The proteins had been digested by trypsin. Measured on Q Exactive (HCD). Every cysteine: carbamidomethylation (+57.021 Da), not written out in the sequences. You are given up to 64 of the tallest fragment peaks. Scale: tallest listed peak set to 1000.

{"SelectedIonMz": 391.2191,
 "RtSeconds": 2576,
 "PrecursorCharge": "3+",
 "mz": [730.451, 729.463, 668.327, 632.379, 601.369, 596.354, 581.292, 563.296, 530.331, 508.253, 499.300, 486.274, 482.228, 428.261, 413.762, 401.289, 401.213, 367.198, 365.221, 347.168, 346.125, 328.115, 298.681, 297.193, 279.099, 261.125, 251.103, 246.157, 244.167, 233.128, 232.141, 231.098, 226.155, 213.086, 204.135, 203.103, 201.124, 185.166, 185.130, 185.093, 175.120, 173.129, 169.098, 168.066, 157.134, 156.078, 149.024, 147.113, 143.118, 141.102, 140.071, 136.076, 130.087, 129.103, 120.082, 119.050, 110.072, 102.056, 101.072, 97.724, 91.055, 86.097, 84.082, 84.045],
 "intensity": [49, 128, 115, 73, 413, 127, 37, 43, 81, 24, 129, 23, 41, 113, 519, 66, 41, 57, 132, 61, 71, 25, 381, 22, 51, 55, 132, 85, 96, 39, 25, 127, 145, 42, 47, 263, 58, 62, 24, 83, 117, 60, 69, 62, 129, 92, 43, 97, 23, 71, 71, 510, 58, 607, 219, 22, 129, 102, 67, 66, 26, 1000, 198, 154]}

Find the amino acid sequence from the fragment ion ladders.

For the precursor at m/z 391.2191 in charge state 3+, the neutral mass is 1170.635 Da.

We read the y series from the C-terminus, starting from water plus a proton (19.018):
y1 175.120: +156.102 = R
y3 401.289: +226.169 = maybe L/I + L/I
y4 530.331: +129.042 = E
y5 601.369: +71.038 = A
y6 729.463: +128.094 = K
Mass difference, last y ion to MH+: 442.18 = a gap (residues unknown)

b series, read from the N-terminus, beginning at a proton (1.007):
b2 231.098: +230.091 = a gap consistent with E + T, or M + V
b3 346.125: +115.027 = D

Joining the ladders at b 346.125 and y 729.463: 97.06 = P

Combined: [230.091]DPKAE[226.169]R. These steps give only the mass of each gap.

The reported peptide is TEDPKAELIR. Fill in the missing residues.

TE accounts for the 230.091 gap (calc. 230.090).
LI accounts for the 226.169 gap (calc. 226.168).
Calculated mass 1170.624 Da; observed 1170.635 Da.

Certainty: firm
Fragment matches: 84.045 immonium E-H2O | 84.082 immonium K-NH3 | 86.097 immonium L/I | 102.056 immonium E | 175.120 y1 | 203.103 a2 | 213.086 b2-H2O | 231.098 b2 | 297.193 PKA internal | 328.115 b3-H2O | 346.125 b3 | 401.289 y3 | 413.762 y7^2+ | 530.331 y4 | 601.369 y5 | 729.463 y6